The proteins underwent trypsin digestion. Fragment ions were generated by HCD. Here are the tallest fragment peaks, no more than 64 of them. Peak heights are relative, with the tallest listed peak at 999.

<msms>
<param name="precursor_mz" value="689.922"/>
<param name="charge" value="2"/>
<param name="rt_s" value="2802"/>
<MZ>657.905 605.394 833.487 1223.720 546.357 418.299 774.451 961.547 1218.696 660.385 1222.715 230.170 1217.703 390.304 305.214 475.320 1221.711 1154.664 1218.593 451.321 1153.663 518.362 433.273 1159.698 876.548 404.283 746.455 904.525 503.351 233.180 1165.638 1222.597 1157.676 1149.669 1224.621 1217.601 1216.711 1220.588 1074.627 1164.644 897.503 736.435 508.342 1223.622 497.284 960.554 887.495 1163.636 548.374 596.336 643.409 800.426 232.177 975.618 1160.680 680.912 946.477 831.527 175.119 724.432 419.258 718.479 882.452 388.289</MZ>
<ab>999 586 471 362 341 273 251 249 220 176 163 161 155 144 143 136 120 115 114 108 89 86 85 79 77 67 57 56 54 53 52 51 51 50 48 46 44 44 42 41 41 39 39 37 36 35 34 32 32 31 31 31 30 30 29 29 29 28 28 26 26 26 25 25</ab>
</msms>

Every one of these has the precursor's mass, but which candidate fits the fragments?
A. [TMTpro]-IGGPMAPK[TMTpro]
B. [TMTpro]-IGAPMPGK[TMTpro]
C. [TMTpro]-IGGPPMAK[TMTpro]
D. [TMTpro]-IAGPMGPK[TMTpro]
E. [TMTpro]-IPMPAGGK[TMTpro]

B - [TMTpro]-IGAPMPGK[TMTpro]. Compare the matched b and y ions: 6 for A, 12 for B, 5 for C, 10 for D and 4 for E.

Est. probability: 0.99
Peaks accounted for: 305.214: intact tag, 390.304: a1, 418.299: b1, 451.321: y1, 475.320: b2, 508.342: y2, 518.362: a3, 546.357: b3, 605.394: y3, 643.409: b4, 680.912: parent-H2O^2+, 736.435: y4, 746.455: a5, 774.451: b5, 833.487: y5, 887.495: y6-NH3, 904.525: y6, 961.547: y7